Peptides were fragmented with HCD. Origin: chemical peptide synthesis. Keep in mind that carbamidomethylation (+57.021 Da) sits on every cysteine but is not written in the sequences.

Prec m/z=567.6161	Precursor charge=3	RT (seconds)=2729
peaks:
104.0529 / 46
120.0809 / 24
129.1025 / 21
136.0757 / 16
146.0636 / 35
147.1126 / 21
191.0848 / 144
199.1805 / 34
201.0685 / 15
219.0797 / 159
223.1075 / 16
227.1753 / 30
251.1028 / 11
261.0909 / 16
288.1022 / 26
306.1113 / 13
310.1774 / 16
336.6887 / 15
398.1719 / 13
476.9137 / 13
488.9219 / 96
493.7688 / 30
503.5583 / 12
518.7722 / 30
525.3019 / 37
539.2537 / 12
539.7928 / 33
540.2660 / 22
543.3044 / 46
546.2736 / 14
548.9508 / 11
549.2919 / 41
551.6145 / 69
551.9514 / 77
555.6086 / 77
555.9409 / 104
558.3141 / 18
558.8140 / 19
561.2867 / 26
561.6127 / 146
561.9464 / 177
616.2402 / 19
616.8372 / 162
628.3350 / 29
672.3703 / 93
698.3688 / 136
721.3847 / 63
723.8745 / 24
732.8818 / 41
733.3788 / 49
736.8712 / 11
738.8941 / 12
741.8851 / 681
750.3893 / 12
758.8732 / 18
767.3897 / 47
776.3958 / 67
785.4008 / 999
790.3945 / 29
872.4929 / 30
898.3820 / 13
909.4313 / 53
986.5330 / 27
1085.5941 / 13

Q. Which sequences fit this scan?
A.
#1 MSSYFVNSLFSKYK	99%

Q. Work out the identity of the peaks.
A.
y1 +K: 147.1126
y2 +Y: 310.1774
y4 +SK: 525.3019
y5 +F: 672.3703
y5^2+: 336.6887
y7 +SL: 872.4929
y8 +N: 986.5330
y8^2+: 493.7688
y9 +V: 1085.5941
y9^2+: 543.3044
y10^2+ +F: 616.8372
y11^2+ +Y: 698.3688
y12^2+ +S: 741.8851
y13^2+ +S: 785.4008
b2 +MS: 219.0797
b3 +S: 306.1113
b5 +YF: 616.2402
y1-18: 129.1025
y12-18^2+: 732.8818
y12-17^2+: 733.3788
y13-18^2+: 776.3958
b2-18: 201.0685
b3-18: 288.1022
b8-18: 898.3820
a2: 191.0848
p-18^3+: 561.6127
p-17^3+: 561.9464
SY-28 internal: 223.1075
SY internal: 251.1028
SYF internal: 398.1719
immonium M: 104.0529
immonium F: 120.0809
immonium Y: 136.0757

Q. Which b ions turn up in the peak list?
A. b2, b3 and b5.

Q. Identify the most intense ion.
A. The ion y13^2+ accounts for m/z 785.4008: the last 13 residues (SSYFVNSLFSKYK), charge 2+.